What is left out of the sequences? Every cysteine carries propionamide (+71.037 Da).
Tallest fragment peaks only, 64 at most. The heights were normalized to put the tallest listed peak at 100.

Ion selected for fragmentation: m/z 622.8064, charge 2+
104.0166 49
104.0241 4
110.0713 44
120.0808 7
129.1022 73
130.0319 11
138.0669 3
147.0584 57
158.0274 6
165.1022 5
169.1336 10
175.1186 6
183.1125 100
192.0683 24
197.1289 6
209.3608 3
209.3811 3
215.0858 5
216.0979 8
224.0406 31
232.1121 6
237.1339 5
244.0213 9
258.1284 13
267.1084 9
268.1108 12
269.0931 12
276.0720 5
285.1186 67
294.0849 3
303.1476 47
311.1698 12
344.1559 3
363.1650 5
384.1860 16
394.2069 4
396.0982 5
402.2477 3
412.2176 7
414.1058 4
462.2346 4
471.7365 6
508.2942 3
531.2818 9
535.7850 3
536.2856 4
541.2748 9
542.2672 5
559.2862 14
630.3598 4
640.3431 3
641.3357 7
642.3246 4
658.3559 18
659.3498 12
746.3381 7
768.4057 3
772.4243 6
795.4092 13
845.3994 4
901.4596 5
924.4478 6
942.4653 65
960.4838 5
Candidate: CKPVNTFVHE [99%]
Modifications: only the fixed ones | Formula: C55H85N15O16S | Calculated mass: 1243.6019 Da | Explained intensity: 43% | Cleavages seen: 5 of 9 | Neutral mass: 1243.598 Da | Order taken from the database: P3-V4, N5-F7, H9-E10
Identified fragments: 285.1186 y2, 384.1860 y3, 746.3381 y6, 942.4653 y8, 471.7365 y8 2+, 535.7850 y9 2+, 303.1476 b2, 267.1084 y2-H2O, 924.4478 y8-H2O, 147.0584 a1, 311.1698 PVN internal, 363.1650 NTF internal, 412.2176 PVNT internal, 462.2346 VNTF internal, 559.2862 PVNTF internal, 658.3559 PVNTFV internal, 110.0713 H immonium, 120.0808 F immonium

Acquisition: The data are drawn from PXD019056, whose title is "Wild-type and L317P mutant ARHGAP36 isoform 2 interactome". Taxonomy: Mus musculus. Proteins were digested with trypsin.